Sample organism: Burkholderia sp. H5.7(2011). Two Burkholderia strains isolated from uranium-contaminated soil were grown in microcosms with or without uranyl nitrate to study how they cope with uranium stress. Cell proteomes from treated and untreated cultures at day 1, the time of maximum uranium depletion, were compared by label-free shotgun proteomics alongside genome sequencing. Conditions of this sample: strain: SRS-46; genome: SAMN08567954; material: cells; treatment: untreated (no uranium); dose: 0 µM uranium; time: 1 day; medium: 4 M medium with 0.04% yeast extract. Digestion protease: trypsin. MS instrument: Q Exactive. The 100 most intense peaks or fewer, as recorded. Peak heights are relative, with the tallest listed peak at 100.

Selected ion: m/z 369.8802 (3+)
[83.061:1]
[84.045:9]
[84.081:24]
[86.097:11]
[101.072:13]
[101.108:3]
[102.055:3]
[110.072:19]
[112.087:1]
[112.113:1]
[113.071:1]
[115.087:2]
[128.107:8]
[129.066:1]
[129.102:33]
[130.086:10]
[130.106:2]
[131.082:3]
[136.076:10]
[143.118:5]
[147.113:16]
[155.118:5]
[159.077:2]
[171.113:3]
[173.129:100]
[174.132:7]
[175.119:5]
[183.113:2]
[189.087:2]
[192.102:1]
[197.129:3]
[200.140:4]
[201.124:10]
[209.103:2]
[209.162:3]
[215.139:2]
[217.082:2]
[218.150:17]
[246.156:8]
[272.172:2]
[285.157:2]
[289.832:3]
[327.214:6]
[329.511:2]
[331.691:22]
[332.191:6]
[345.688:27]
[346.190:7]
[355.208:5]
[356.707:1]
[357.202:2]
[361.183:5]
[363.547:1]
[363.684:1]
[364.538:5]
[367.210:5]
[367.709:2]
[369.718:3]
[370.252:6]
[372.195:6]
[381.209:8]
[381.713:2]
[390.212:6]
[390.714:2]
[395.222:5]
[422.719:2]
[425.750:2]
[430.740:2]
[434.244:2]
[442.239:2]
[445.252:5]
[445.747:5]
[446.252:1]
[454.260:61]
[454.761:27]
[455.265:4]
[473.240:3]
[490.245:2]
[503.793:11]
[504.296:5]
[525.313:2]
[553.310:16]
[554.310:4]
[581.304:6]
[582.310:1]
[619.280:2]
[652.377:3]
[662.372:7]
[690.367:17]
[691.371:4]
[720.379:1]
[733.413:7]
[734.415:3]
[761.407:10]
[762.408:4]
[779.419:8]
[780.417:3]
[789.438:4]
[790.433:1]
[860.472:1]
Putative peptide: TVGLRPEHAK
Match confidence: high
Modifications: none
Elemental formula: C48H82N16O14
Calculated mass: 1106.6196 Da
Precursor mass error: -0.8 ppm
Matched intensity: 57%
Backbone bonds with an ion: 7 of 9
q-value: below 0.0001
Observed mass: 1106.619 Da
Peak annotations:
Imm-E-H2O	84.045
Imm-K-NH3	84.081
Imm-L/I	86.097
Imm-K	101.108
Imm-E	102.055
Imm-H	110.072
Imm-R-NH3	112.087
y1-H2O	129.102
y1-NH3	130.086
y1-H2O 13C	130.106
int. GL-CO	143.118
y1	147.113
int. GL	171.113
a2	173.129
a2 13C	174.132
b2-H2O	183.113
y2-H2O	200.140
b2	201.124
int. HA	209.103
y2	218.150
int. GLR	327.214
y3	355.208
y7++	425.750
y8-H2O++	445.252
b8++	445.747
b8++ 13C	446.252
y8++	454.260
y8++ 13C	454.761
y8++ 13C2	455.265
y9++	503.793
y9++ 13C	504.296
y5	581.304
y5 13C	582.310
y6-NH3	720.379